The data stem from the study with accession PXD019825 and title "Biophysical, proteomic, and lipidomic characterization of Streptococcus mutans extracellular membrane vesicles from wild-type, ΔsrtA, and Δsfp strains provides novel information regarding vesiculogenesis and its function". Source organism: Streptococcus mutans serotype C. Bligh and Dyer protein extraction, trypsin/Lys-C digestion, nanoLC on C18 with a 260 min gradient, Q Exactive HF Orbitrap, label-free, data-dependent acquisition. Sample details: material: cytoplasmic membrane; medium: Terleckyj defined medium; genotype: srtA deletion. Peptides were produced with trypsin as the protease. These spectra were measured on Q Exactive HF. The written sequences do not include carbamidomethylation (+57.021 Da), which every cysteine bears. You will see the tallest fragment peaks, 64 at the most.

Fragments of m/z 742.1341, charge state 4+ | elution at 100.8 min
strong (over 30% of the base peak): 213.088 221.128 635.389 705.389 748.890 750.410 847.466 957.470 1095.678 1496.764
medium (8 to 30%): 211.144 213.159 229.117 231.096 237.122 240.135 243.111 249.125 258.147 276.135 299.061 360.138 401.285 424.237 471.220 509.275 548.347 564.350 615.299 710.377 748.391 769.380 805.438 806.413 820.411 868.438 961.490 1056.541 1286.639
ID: GVTEEVATVADGQVLPITQ[+0.9840]VHDPVFSQK
Confidence: strong
Alternative assignments: nothing close
Formula: C131H209N33O45 | Precursor mass error: -0.2 ppm | Explained intensity: 38% | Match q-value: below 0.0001
Interpreted peaks: 1496.764: y13 | 748.890: y13(2+) | 705.389: y6 | 957.470: b10 | 805.438: y14(2+) | 509.275: y4 | 1056.541: y9 | 1286.639: y11 | 258.147: b3 | 820.411: y7 | 360.138: int(TEE) | 868.438: b9-H2O | 240.135: b3-H2O | 769.380: b8-H2O | 615.299: b6